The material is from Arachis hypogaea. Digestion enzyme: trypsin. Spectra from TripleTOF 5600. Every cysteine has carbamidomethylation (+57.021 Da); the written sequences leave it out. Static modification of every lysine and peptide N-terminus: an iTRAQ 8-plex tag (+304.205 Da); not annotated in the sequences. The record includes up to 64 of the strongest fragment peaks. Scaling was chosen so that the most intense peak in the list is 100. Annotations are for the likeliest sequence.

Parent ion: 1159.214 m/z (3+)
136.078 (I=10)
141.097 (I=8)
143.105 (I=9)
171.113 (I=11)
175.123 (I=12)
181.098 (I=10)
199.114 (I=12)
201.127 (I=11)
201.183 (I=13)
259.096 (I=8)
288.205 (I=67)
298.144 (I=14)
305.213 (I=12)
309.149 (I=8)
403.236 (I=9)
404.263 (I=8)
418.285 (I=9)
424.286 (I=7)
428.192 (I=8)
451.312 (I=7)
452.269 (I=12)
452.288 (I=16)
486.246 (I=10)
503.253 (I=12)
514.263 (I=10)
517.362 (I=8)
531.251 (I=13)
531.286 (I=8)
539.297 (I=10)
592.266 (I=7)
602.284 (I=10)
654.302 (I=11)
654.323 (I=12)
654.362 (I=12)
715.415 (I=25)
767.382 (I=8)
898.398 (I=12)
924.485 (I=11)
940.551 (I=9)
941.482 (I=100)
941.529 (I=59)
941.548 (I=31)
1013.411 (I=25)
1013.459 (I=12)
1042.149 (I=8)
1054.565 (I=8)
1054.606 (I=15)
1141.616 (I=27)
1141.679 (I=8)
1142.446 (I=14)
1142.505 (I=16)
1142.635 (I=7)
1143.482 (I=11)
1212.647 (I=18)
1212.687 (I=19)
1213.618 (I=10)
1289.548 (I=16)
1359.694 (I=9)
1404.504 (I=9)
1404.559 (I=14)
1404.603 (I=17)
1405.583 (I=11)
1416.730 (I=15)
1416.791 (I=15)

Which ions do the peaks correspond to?
y1 +R	175.123
y2 +I	288.205
y3 +D	403.236
y4 +Q	531.286
y6 +AI	715.415
y8 +PE	941.482
y9 +I	1054.606
y10 +S	1141.616
y11 +A	1212.647
y12 +F	1359.694
y13 +G	1416.730
b1 +F	452.288
b2 +S	539.297
b3 +D	654.323
b5 +ED	898.398
b6 +D	1013.459
b7 +E	1142.505
b8 +F	1289.548
b9 +D	1404.559
y4-NH3	514.263
y8-NH3	924.485
a1	424.286
int PEA	298.144
int PTQGF	531.251
int PTQGFA	602.284
int PEAIQD	654.302
intact tag	305.213
b9 M+1	1405.583

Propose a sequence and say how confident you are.
FSDEDDEFDLDTPTQGFASIPEAIQDIR [very high, 99%]

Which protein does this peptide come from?
GTP cyclohydrolase II (Ahy_B04g068952, A0A444ZB79), residues 85 to 112; the same sequence is also encoded elsewhere (other genes: 2).

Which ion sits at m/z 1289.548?
m/z 1289.548 is b8: the first 8 residues (FSDEDDEF), charge 1+.